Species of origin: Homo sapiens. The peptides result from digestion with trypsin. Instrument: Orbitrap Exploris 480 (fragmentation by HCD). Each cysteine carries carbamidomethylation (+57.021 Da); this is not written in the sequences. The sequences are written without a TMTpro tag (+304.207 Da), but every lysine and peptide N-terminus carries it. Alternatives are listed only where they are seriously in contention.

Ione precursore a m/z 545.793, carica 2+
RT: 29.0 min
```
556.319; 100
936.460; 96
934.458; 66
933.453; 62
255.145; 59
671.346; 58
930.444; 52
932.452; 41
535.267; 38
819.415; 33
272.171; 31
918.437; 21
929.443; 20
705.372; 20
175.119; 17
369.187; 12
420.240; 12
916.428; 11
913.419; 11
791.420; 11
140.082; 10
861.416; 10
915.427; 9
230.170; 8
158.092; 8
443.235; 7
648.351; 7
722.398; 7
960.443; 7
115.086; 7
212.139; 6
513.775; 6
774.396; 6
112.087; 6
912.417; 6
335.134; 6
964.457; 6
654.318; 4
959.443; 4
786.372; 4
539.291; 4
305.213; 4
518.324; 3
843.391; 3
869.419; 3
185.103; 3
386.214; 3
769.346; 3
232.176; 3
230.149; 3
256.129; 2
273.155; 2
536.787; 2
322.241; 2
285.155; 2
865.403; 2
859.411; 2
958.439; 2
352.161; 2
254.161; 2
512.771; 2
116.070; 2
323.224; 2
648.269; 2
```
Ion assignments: y5 556.319, y2-NH3 255.145, y6 671.346, b2 535.267, b5 819.415, y2 272.171, b4 705.372, y1 175.119, y3-NH3 369.187, b1 420.240, a5 791.420, y1-NH3 158.092, y4 443.235, b3 648.351, imm R-NH3 112.087, y6-NH3 654.318, y5-NH3 539.291, cleaved tag 305.213, y3 386.214, parent-H2O^2 536.787, internal-LGN 285.155, y2-H2O 254.161
Plausible peptides:
1. N(+0.98)DLGNPR 99%
Modified residues: deamidation on N1 | Calculated monoisotopic mass: 1089.5739 Da | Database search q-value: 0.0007 | Observed mass: 1089.571 Da